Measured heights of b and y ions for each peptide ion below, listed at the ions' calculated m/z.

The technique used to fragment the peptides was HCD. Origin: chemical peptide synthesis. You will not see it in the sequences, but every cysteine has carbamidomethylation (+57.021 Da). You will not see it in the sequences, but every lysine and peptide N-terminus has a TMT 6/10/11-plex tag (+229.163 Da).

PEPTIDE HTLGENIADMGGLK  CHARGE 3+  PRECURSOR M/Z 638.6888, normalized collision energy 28
319.695(1.0) [b4(2+)] | 367.229(3.0) [b1] | 367.725(4.0) [y5(2+)]
376.276(33.0) [y1] | 384.216(8.0) [b5(2+)] | 441.238(99.0) [b6(2+)]
460.757(1.0) [y7(2+)] | 468.277(3.0) [b2] | 489.360(13.0) [y2]
497.780(51.0) [b7(2+)] | 533.298(16.0) [b8(2+)] | 546.381(30.0) [y3]
581.361(8.0) [b3] | 590.812(100.0) [b9(2+)] | 603.403(74.0) [y4]
638.382(4.0) [b4] | 656.332(4.0) [b10(2+)] | 684.843(9.0) [b11(2+)]
713.353(9.0) [b12(2+)] | 734.443(17.0) [y5] | 767.425(7.0) [b5]
849.470(27.0) [y6] | 881.468(15.0) [b6] | 920.507(17.0) [y7]
994.552(5.0) [b7] | 1065.589(3.0) [b8] | 1180.616(6.0) [b9]

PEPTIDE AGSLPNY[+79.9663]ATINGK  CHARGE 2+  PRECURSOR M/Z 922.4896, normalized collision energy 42
301.207(24.0) [b1] | 358.229(24.0) [b2] | 376.276(23.0) [y1]
433.297(37.0) [y2] | 445.261(100.0) [b3] | 547.340(38.0) [y3]
558.345(48.0) [b4] | 660.424(13.0) [y4] | 761.472(14.0) [y5]
769.441(11.0) [b6] | 832.509(8.0) [y6] | 1012.470(4.0) [b7]
1075.539(3.0) [y7] | 1286.634(7.0) [y9]

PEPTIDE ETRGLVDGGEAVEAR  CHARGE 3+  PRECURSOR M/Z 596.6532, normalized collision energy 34
175.119(59.0) [y1] | 246.156(100.0) [y2] | 308.684(12.0) [b3(2+)]
337.195(7.0) [b4(2+)] | 359.213(18.0) [b1] | 375.199(10.0) [y3]
393.737(7.0) [b5(2+)] | 443.271(8.0) [b6(2+)] | 460.260(6.0) [b2]
474.267(10.0) [y4] | 500.785(88.0) [b7(2+)] | 529.296(6.0) [b8(2+)]
545.304(27.0) [y5] | 557.806(15.0) [b9(2+)] | 616.362(4.0) [b3]
622.328(81.0) [b10(2+)] | 657.846(54.0) [b11(2+)] | 664.849(2.0) [y13(2+)]
674.347(9.0) [y6] | 707.380(19.0) [b12(2+)] | 715.373(15.0) [y14(2+)]
731.368(11.0) [y7] | 771.902(25.0) [b13(2+)] | 786.467(2.0) [b5]
788.390(83.0) [y8] | 807.420(5.0) [b14(2+)] | 903.417(41.0) [y9]
1000.562(7.0) [b7] | 1002.485(11.0) [y10] | 1114.605(2.0) [b9]
1115.569(4.0) [y11] | 1172.591(11.0) [y12] | 1243.648(9.0) [b10]
1314.685(7.0) [b11] | 1413.754(1.0) [b12] | 1429.739(1.0) [y14]

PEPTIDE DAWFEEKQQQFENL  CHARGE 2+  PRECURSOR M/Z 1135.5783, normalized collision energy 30
246.145(5.0) [y2] | 345.197(45.0) [b1] | 416.234(30.0) [b2]
522.256(3.0) [y4] | 602.314(27.0) [b3] | 650.314(4.0) [y5]
682.866(12.0) [b7(2+)] | 746.895(19.0) [b8(2+)] | 749.382(16.0) [b4]
778.373(3.0) [y6] | 810.925(37.0) [b9(2+)] | 874.954(79.0) [b10(2+)]
878.425(17.0) [b5] | 906.432(3.0) [y7] | 948.488(63.0) [b11(2+)]
1007.467(16.0) [b6] | 1013.010(100.0) [b12(2+)] | 1070.031(88.0) [b13(2+)]
1263.689(14.0) [y8] | 1364.725(7.0) [b7] | 1392.732(9.0) [y9]
1492.784(7.0) [b8] | 1521.775(6.0) [y10] | 1620.842(5.0) [b9]
1668.843(7.0) [y11] | 1854.922(4.0) [y12] | 1925.959(4.0) [y13]

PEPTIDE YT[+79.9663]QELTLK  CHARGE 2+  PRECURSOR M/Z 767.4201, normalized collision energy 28
376.276(74.0) [y1] | 393.234(54.0) [b1] | 489.360(32.0) [y2]
574.248(45.0) [b2] | 590.407(41.0) [y3] | 702.306(9.0) [b3]
703.492(55.0) [y4] | 831.349(25.0) [b4] | 832.534(28.0) [y5]
944.433(12.0) [b5] | 960.593(100.0) [y6] | 1045.480(3.0) [b6]
1158.565(4.0) [b7]

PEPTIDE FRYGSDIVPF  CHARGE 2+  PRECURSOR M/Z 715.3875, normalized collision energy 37
166.086(1.0) [y1] | 263.139(50.0) [y2] | 478.245(100.0) [b6(2+)]
533.340(2.0) [b2] | 534.787(16.0) [b7(2+)] | 584.322(9.0) [b8(2+)]
955.484(66.0) [b6] | 1068.568(22.0) [b7] | 1167.636(12.0) [b8]

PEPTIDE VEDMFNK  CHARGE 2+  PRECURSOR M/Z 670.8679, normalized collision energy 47
329.239(43.0) [b1] | 376.276(30.0) [y1] | 458.281(26.0) [b2]
490.319(18.0) [y2] | 573.308(100.0) [b3] | 637.387(7.0) [y3]
704.349(13.0) [b4] | 768.428(7.0) [y4] | 851.417(3.0) [b5]
883.455(1.0) [y5] | 965.460(2.0) [b6] | 1012.497(1.0) [y6]

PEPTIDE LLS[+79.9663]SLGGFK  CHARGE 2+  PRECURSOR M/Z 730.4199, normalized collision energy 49
343.254(100.0) [b1] | 376.276(40.0) [y1] | 456.338(25.0) [b2]
523.344(12.0) [y2] | 580.366(13.0) [y3] | 637.387(29.0) [y4]
750.471(8.0) [y5] | 837.503(5.0) [y6]

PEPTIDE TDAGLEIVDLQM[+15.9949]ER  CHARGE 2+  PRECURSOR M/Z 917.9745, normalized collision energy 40
175.119(54.3) [y1] | 304.162(20.7) [y2] | 331.218(22.8) [b1]
446.245(100.0) [b2] | 517.282(21.7) [b3] | 574.303(40.2) [b4]
687.387(32.6) [b5] | 692.340(5.4) [y5] | 816.430(73.9) [b6]
929.514(23.9) [b7] | 1028.583(7.6) [b8] | 1143.609(28.3) [b9]
1256.694(3.3) [b10]

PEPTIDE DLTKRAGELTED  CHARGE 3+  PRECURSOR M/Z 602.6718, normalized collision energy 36
134.045(28.6) [y1] | 263.087(14.3) [y2] | 345.197(71.4) [b1]
364.135(14.3) [y3] | 458.281(14.3) [b2] | 665.398(57.1) [b8(2+)]
721.940(28.6) [b9(2+)] | 731.409(100.0) [y11(2+)] | 772.464(28.6) [b10(2+)]